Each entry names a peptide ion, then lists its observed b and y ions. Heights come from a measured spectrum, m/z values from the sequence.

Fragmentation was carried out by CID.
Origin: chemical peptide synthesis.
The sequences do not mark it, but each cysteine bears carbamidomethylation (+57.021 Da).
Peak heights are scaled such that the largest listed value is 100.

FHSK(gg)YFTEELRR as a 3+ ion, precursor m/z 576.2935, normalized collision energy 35
m=175.119 i=1 y1
m=222.656 i=2 y3++
m=285.135 i=18 b2
m=287.177 i=2 y4++
m=372.167 i=1 b3
m=444.304 i=1 y3
m=475.756 i=2 y7++
m=557.288 i=9 y8++
m=678.357 i=11 y9++
m=721.873 i=100 y10++
m=776.881 i=3 b11++
m=777.368 i=2 b5
m=790.402 i=4 y11++
m=924.436 i=1 b6

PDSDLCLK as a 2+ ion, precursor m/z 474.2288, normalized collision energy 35
m=147.113 i=5 y1
m=213.087 i=28 b2
m=260.197 i=50 y2
m=300.119 i=6 b3
m=324.673 i=1 y5++
m=415.146 i=24 b4
m=420.228 i=11 y3
m=425.702 i=4 y7++
m=528.230 i=3 b5
m=533.312 i=34 y4
m=648.339 i=12 y5
m=688.261 i=37 b6
m=735.371 i=100 y6
m=801.345 i=7 b7
m=850.398 i=48 y7

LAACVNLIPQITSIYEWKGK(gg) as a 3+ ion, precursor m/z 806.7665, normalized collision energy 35
m=256.166 i=2 b3
m=261.156 i=6 y1
m=318.177 i=8 y2
m=381.201 i=1 y5++
m=416.196 i=7 b4
m=446.272 i=12 y3
m=462.732 i=4 y6++
m=515.265 i=16 b5
m=519.274 i=6 y7++
m=562.790 i=12 y8++
m=613.314 i=16 y9++
m=629.308 i=13 b6
m=632.351 i=31 y4
m=669.856 i=11 y10++
m=733.886 i=12 y11++
m=742.392 i=30 b7
m=761.394 i=38 y5
m=782.412 i=100 y12++
m=838.954 i=59 y13++
m=855.476 i=48 b8
m=895.496 i=20 y14++
m=924.457 i=56 y6
m=952.528 i=80 b9
m=1002.052 i=63 y16++
m=1037.542 i=21 y7
m=1051.061 i=6 b18++
m=1079.572 i=7 b19++
m=1080.587 i=18 b10
m=1082.067 i=28 y17++
m=1117.586 i=44 y18++
m=1124.573 i=15 y8
m=1153.104 i=7 y19++
m=1193.671 i=5 b11
m=1225.621 i=8 y9
m=1294.719 i=3 b12
m=1338.705 i=2 y10
m=1381.751 i=1 b13
m=1466.764 i=2 y11
m=1563.817 i=6 y12

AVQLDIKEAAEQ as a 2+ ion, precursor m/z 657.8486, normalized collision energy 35
m=276.119 i=16 y2
m=299.171 i=31 b3
m=347.156 i=27 y3
m=384.734 i=3 b7++
m=412.255 i=19 b4
m=418.193 i=5 y4
m=484.774 i=1 b9++
m=508.767 i=3 y9++
m=520.293 i=6 b10++
m=527.282 i=29 b5
m=547.236 i=20 y5
m=572.796 i=100 y10++
m=584.814 i=31 b11++
m=622.330 i=5 y11++
m=640.366 i=64 b6
m=675.331 i=63 y6
m=768.461 i=9 b7
m=788.415 i=37 y7
m=897.504 i=10 b8
m=903.442 i=65 y8
m=968.541 i=88 b9
m=1016.526 i=42 y9
m=1039.578 i=80 b10
m=1144.584 i=5 y10
m=1168.621 i=92 b11

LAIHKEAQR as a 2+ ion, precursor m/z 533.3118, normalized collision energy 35
m=175.119 i=18 y1
m=185.128 i=6 b2
m=252.132 i=2 y4++
m=298.213 i=2 b3
m=303.178 i=11 y2
m=316.180 i=4 y5++
m=374.215 i=24 y3
m=384.709 i=100 y6++
m=435.271 i=31 b4
m=441.251 i=94 y7++
m=446.256 i=4 b8++
m=476.770 i=46 y8++
m=503.257 i=96 y4
m=563.366 i=18 b5
m=631.352 i=85 y5
m=692.409 i=15 b6
m=763.446 i=5 b7
m=768.411 i=40 y6
m=881.495 i=40 y7
m=891.505 i=16 b8
m=952.532 i=2 y8

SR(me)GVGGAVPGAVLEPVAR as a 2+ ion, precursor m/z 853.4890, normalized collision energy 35
m=258.156 i=1 b2
m=315.178 i=1 b3
m=426.738 i=2 b10++
m=442.277 i=57 y4
m=462.257 i=4 b11++
m=471.267 i=2 b5
m=504.795 i=2 y10++
m=511.791 i=3 b12++
m=528.289 i=2 b6
m=554.330 i=4 y11++
m=568.333 i=4 b13++
m=571.320 i=6 y5
m=599.326 i=4 b7
m=632.854 i=3 b14++
m=681.380 i=9 b15++
m=684.404 i=5 y6
m=698.394 i=21 b8
m=730.915 i=1 b16++
m=766.433 i=1 b17++
m=783.472 i=7 y7
m=795.447 i=2 b9
m=809.973 i=4 y17++
m=911.531 i=4 y9
m=923.506 i=6 b11
m=1008.584 i=100 y10
m=1022.574 i=10 b12
m=1107.652 i=16 y11
m=1135.658 i=10 b13
m=1178.689 i=5 y12
m=1235.711 i=6 y13
m=1264.701 i=91 b14
m=1292.732 i=14 y14
m=1391.801 i=4 y15
m=1448.822 i=19 y16
m=1460.822 i=3 b16
m=1531.859 i=13 b17

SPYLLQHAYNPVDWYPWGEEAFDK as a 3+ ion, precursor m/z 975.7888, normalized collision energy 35
m=409.208 i=1 y3
m=480.245 i=2 y4
m=539.746 i=16 y9++
m=594.296 i=3 b10++
m=609.288 i=2 y5
m=621.277 i=6 y10++
m=642.822 i=4 b11++
m=692.356 i=6 b12++
m=702.382 i=2 b6
m=714.317 i=3 y11++
m=738.330 i=2 y6
m=749.870 i=16 b13++
m=795.352 i=7 y7
m=821.365 i=1 y13++
m=842.910 i=21 b14++
m=869.891 i=22 y14++
m=910.478 i=12 b8
m=924.441 i=94 b15++
m=926.912 i=8 y15++
m=981.431 i=3 y8
m=1066.007 i=5 b17++
m=1073.542 i=8 b9
m=1078.484 i=100 y9
m=1187.584 i=16 b10
m=1223.561 i=3 b20++
m=1241.547 i=19 y10
m=1259.079 i=4 b21++
m=1332.613 i=4 b22++
m=1383.706 i=3 b12
m=1390.127 i=1 b23++
m=1427.627 i=7 y11
m=1498.733 i=3 b13
m=1542.654 i=9 y12
m=1684.812 i=2 b14
m=1847.875 i=4 b15

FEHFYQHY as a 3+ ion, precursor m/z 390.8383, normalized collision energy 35
m=182.081 i=39 y1
m=207.592 i=5 b3++
m=277.118 i=7 b2
m=281.126 i=3 b4++
m=305.635 i=5 y4++
m=319.140 i=10 y2
m=362.658 i=7 b5++
m=379.169 i=92 y5++
m=414.177 i=44 b3
m=447.199 i=20 y3
m=447.698 i=64 y6++
m=495.217 i=73 b7++
m=512.220 i=100 y7++
m=561.246 i=5 b4
m=610.262 i=29 y4
m=757.330 i=17 y5
m=852.367 i=8 b6

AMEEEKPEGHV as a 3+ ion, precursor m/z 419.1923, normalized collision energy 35
m=203.085 i=15 b2
m=269.635 i=3 y5++
m=332.127 i=2 b3
m=333.682 i=2 y6++
m=398.203 i=5 y7++
m=461.170 i=1 b4
m=462.725 i=10 y8++
m=527.246 i=100 y9++
m=538.262 i=3 y5
m=592.766 i=14 y10++

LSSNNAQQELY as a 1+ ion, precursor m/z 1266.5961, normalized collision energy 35
m=552.266 i=2 y4
m=587.278 i=2 b6
m=680.325 i=13 y5
m=715.337 i=5 b7
m=751.362 i=2 y6
m=843.396 i=8 b8
m=865.405 i=1 y7
m=972.438 i=39 b9
m=979.448 i=2 y8
m=1066.480 i=9 y9
m=1085.522 i=100 b10
m=1153.512 i=3 y10

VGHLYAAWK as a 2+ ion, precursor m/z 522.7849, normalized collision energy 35
m=294.156 i=11 b3
m=333.192 i=4 y2
m=404.229 i=3 y3
m=407.240 i=9 b4
m=444.740 i=100 y7++
m=473.251 i=25 y8++
m=475.266 i=5 y4
m=570.303 i=3 b5
m=638.330 i=27 y5
m=641.341 i=3 b6
m=712.378 i=6 b7
m=751.414 i=25 y6
m=888.473 i=2 y7
m=898.457 i=8 b8
m=945.494 i=1 y8

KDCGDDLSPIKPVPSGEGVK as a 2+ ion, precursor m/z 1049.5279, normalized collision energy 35
m=404.160 i=3 b3
m=489.267 i=5 y5
m=499.287 i=4 y10++
m=555.830 i=3 y11++
m=576.299 i=25 y6
m=615.295 i=1 b11++
m=647.872 i=4 y13++
m=673.352 i=51 y7
m=691.235 i=23 b6
m=704.414 i=4 y14++
m=713.356 i=4 b13++
m=761.927 i=4 y15++
m=772.420 i=3 y8
m=804.319 i=8 b7
m=819.441 i=1 y16++
m=833.909 i=5 b16++
m=847.952 i=11 y17++
m=869.473 i=59 y9
m=891.351 i=34 b8
m=898.430 i=3 b17++
m=926.941 i=3 b18++
m=927.967 i=61 y18++
m=976.475 i=30 b19++
m=985.480 i=100 y19++
m=988.404 i=3 b9
m=997.568 i=30 y10
m=1101.488 i=22 b10
m=1110.652 i=4 y11
m=1207.704 i=48 y12
m=1229.583 i=35 b11
m=1294.737 i=22 y13
m=1407.821 i=35 y14
m=1425.704 i=34 b13
m=1522.848 i=14 y15
m=1795.853 i=6 b17
m=1852.875 i=1 b18

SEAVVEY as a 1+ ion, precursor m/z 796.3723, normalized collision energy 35
m=288.119 i=12 b3
m=311.124 i=3 y2
m=387.187 i=35 b4
m=410.192 i=17 y3
m=486.256 i=63 b5
m=509.261 i=5 y4
m=580.298 i=7 y5
m=615.298 i=100 b6

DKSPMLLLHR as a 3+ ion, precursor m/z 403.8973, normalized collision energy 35
m=166.084 i=6 b3++
m=175.119 i=24 y1
m=213.135 i=9 y3++
m=244.129 i=15 b2
m=269.677 i=24 y4++
m=280.131 i=3 b5++
m=312.178 i=41 y2
m=326.219 i=15 y5++
m=331.161 i=9 b3
m=336.673 i=12 b6++
m=391.739 i=15 y6++
m=393.215 i=24 b7++
m=425.262 i=65 y3
m=428.214 i=6 b4
m=440.265 i=18 y7++
m=449.757 i=6 b8++
m=483.781 i=100 y8++
m=518.286 i=15 b9++
m=538.346 i=41 y4
m=547.829 i=15 y9++
m=559.254 i=29 b5
m=651.430 i=12 y5
m=672.339 i=29 b6
m=785.423 i=12 b7